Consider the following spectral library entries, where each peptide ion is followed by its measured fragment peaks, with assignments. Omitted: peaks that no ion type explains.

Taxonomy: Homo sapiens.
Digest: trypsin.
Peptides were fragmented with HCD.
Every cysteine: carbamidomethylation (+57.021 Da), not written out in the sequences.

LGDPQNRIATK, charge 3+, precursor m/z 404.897
84.0451 , 4.81 (imm. Q-NH3)
84.0813 , 35.25 (imm. K-NH3)
86.0969 , 93.36 (imm. L/I)
101.0715 , 1.52 (imm. Q)
129.1024 , 46.95 (y1-H2O)
130.0864 , 17.92 (y1-NH3)
143.1181 , 6.41 (a2)
145.0607 , 1.80 (GD-CO internal)
147.1130 , 26.05 (y1)
171.1132 , 10.89 (b2)
173.0558 , 3.96 (GD internal)
226.1185 , 5.11 (PQ internal)
248.1604 , 9.72 (y2)
286.1405 , 3.98 (b3)
319.1979 , 5.04 (y3)
407.2362 , 1.49 (y7-NH3++)
415.7444 , 1.86 (y7++)
455.2714 , 6.98 (y8-H2O++)
455.7620 , 9.38 (y8-NH3++)
464.2723 , 100.00 (y8++)
521.7906 , 6.18 (y9++)
550.2979 , 19.13 (y10++)
588.3851 , 1.69 (y5)
680.3846 , 11.11 (PQNRIA internal)
685.4020 , 1.91 (y6-NH3)
702.4302 , 9.63 (y6)
830.4803 , 9.00 (y7)
927.5444 , 6.63 (y8)
Probability correct: 0.99

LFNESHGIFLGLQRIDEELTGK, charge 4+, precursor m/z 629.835
186.1238 , 12.54 (y2-H2O)
204.1347 , 31.53 (y2)
216.0977 , 4.77 (NE-CO internal)
225.0987 , 10.66 (SH internal)
233.1647 , 100.00 (a2)
244.0927 , 11.12 (NE internal)
261.1595 , 20.08 (b2)
262.1184 , 7.99 (FN internal)
282.1200 , 4.85 (SHG internal)
305.1815 , 26.89 (y3)
418.2661 , 14.28 (y4)
642.6886 , 25.44 (y17+++)
671.7004 , 13.37 (y18+++)
676.3522 , 10.63 (y6)
679.8656 , 39.17 (y12++)
736.4094 , 27.50 (y13++)
752.7260 , 76.42 (y20+++)
785.3587 , 11.30 (b7)
801.7507 , 77.16 (y21+++)
809.9440 , 35.02 (y14++)
866.4799 , 15.36 (y15++)
894.9958 , 59.04 (y16++)
898.4376 , 15.91 (b8)
963.5223 , 21.39 (y17++)
976.5004 , 10.44 (b17-H2O++)
1007.0335 , 14.13 (y18++)
1045.5154 , 10.68 (b9)
1050.0356 , 8.46 (b18++)
Probability correct: 0.99